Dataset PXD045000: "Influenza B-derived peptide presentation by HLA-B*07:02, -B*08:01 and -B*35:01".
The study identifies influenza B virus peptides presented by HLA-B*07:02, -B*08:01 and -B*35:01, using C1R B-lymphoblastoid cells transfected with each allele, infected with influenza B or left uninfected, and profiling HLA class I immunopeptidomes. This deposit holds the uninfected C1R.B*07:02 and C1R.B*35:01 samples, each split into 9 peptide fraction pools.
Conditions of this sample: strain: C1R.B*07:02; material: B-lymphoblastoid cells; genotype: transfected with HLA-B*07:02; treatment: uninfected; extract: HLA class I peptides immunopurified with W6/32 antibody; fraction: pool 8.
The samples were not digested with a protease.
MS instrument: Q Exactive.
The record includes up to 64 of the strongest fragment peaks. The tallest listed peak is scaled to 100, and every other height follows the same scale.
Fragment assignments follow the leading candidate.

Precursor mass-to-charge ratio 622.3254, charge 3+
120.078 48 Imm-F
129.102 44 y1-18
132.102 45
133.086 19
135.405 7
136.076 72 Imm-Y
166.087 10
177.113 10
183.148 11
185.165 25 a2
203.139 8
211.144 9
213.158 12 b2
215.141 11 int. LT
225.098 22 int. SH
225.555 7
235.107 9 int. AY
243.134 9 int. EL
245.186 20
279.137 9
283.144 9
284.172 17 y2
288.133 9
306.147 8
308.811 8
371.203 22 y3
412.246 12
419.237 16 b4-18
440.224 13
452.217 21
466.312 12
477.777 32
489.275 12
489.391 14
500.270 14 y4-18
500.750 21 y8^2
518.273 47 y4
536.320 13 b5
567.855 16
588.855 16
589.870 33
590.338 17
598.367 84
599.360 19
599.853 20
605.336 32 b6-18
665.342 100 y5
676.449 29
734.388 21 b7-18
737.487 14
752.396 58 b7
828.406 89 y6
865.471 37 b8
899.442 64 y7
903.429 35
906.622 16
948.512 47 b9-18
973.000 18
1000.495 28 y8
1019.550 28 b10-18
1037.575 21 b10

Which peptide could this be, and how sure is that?
VLSHVSELTAYFFSHK
Posterior probability: 99%

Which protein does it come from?
Major facilitator superfamily domain-containing protein 6 (MFSD6, Q6ZSS7), residues 487 to 502.

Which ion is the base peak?
The ion y5 gives the peak at m/z 665.342; it corresponds to the last 5 residues (FFSHK), charge 1+.